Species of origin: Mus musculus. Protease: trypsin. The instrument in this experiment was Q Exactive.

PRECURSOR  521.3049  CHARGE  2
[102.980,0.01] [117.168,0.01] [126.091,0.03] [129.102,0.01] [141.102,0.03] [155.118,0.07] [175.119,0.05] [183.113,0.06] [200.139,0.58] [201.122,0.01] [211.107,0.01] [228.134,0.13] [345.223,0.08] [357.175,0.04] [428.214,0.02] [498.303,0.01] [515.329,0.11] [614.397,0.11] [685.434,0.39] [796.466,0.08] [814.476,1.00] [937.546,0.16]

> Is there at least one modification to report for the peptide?
Affirmative: acetylation on K6.

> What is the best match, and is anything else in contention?
* NIEAVK(+42.01)GLR (high, 99%)

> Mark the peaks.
{"y7+": 814.476, "a2+": 200.139, "y6+": 685.434, "b2+": 228.134, "y4+": 515.329, "y5+": 614.397, "y7-H2O+": 796.466, "y3+": 345.223, "y1+": 175.119, "b3+": 357.175, "Imm-K(ac)-NH3": 126.091, "b4+": 428.214, "y4-NH3+": 498.303, "b2-NH3+": 211.107}

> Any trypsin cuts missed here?
No site was missed.

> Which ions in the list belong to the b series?
b2, b3 and b4.

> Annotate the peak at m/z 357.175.
mz=357.175; ion=b3+; description=the first 3 residues (NIE), charge 1+